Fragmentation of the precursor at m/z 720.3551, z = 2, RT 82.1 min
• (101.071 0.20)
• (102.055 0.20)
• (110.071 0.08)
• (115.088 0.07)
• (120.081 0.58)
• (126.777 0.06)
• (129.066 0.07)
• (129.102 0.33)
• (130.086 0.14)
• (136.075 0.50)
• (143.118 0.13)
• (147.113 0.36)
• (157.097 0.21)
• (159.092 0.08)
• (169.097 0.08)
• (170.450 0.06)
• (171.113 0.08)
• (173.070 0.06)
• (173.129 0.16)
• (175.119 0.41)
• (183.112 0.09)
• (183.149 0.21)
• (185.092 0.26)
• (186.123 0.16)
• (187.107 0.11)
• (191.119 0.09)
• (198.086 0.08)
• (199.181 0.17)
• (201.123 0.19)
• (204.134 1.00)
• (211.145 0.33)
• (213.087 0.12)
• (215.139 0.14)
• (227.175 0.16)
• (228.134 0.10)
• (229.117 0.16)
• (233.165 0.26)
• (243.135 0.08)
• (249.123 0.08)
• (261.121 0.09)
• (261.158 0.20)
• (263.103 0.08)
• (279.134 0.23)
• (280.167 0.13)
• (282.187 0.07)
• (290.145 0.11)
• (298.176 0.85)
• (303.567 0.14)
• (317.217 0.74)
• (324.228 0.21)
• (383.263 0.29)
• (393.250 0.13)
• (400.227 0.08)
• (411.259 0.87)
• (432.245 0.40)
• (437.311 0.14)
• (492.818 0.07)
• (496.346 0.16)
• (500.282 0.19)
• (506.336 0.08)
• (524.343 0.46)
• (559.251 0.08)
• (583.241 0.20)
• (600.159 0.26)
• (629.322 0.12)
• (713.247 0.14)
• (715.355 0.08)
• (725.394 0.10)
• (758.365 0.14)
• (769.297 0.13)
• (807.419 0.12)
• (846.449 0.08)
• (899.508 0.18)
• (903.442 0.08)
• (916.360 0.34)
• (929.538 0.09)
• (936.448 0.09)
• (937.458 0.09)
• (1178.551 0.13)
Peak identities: 147.11 [y_1]; 204.13 [y_2]; 317.22 [y_3]; 432.25 [y_4]; 583.24 [y_5]; 769.30 [y_7]; 185.09 [b_2]; 298.18 [b_3]; 411.26 [b_4]; 524.34 [b_5]; 129.10 [y_1-H2O]; 130.09 [y_1-NH3]; 186.12 [y_2-H2O]; 187.11 [y_2-NH3]; 280.17 [b_3-H2O]; 393.25 [b_4-H2O]; 506.34 [b_5-H2O]; 157.10 [a_2]; 383.26 [a_4]; 496.35 [a_5]; 143.12 [internal-LG-CO]; 171.11 [internal-LG]; 183.15 [internal-PL-CO]; 199.18 [internal-LL-CO]; 201.12 [internal-DL-CO]; 211.15 [internal-PL]; 227.18 [internal-LL]; 229.12 [internal-DL]; 233.17 [internal-IF-CO]; 261.16 [internal-IF]; 324.23 [internal-PLL]; 437.31 [internal-PLLI]; 120.08 [imm(F)]
Proposed peptides: {"SPLLIFADC(triox)DLGK": 0.90}
Formula: C63H102N14O22S; Precursor mass error: -4.0 ppm; Cleavages seen: 10 of 12; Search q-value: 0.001; Source protein: 10-formyltetrahydrofolate dehydrogenase (ALDH1L1, E1BMG9)

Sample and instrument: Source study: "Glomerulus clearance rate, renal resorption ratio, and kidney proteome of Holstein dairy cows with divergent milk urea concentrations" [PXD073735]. Origin (species): Bos taurus. The sample: strain: German Holstein; material: kidney cortex and medulla; medium: total mixed ration, 15% crude protein. Digestion was done with trypsin. Acquired on Q Exactive HF.